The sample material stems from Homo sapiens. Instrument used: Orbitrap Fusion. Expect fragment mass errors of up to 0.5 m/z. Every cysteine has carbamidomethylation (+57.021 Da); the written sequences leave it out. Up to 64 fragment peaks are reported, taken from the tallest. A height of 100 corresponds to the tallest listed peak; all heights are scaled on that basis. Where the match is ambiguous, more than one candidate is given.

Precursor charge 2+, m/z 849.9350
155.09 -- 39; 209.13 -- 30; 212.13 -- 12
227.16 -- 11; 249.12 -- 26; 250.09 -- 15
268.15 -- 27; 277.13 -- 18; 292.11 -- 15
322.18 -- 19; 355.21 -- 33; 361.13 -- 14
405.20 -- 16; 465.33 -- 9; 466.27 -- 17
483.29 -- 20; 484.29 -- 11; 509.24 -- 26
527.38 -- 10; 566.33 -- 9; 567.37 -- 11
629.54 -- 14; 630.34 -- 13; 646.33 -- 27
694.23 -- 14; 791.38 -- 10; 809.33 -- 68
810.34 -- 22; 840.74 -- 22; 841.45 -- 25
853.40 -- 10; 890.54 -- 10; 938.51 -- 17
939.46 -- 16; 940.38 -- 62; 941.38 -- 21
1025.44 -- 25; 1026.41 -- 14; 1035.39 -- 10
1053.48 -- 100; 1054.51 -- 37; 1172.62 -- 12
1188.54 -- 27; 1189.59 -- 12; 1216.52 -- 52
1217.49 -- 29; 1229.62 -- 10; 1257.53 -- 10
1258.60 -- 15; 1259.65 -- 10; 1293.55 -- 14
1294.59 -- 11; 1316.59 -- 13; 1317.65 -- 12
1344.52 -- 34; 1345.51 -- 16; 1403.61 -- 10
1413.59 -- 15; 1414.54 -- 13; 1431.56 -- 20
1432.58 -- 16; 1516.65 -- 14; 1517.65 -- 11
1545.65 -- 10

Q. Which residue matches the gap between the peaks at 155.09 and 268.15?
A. The two peaks differ by 113.06; this matches leucine or isoleucine (L/I), residue mass 113.08.

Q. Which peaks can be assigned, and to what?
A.
| m/z | ion |
|---|---|
| 1053.48 | b9 |
| 809.33 | b7 |
| 940.38 | b8 |
| 1216.52 | b10 |
| 155.09 | y1 |
| 1054.51 | b9 iso1 |
| 1344.52 | b11 |
| 355.21 | y3 |
| 1217.49 | b10 iso1 |
| 268.15 | y2 |
| 1188.54 | a10 |
| 646.33 | y5 |
| 509.24 | b4 |
| 1025.44 | a9 |
| 810.34 | b7 iso1 |
| 840.74 | p-H2O++ |
| 941.38 | b8 iso1 |
| 483.29 | y4 |
| 1431.56 | b12 |
| 466.27 | y4-NH3 |
| 1345.51 | b11 iso1 |
| 405.20 | b7++ |
| 1432.58 | b12 iso1 |
| 1413.59 | b12-H2O |
| 694.23 | b6 |
| 1414.54 | b12-H2O iso1 |
| 1316.59 | a11 |
| 567.37 | y9++ |
| 527.38 | b9++ |
| 1403.61 | a12 |
| 1035.39 | b9-H2O |
| 791.38 | b7-H2O |
| 890.54 | y7 |
| 465.33 | y4-H2O |
| 566.33 | b5 |

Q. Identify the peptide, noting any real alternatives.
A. R(+10)NVEGQDMLYQSLK(+8)
Est. probability: 99%
Other contenders: n/a

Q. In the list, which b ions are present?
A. b4, b5, b6, b7, b8, b9, b10, b11 and b12.

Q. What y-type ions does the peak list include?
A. y1, y2, y3, y4, y5, y7 and y9.

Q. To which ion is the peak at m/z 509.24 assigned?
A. The peak at m/z 509.24 is b4: the first 4 residues (RNVE), charge 1+.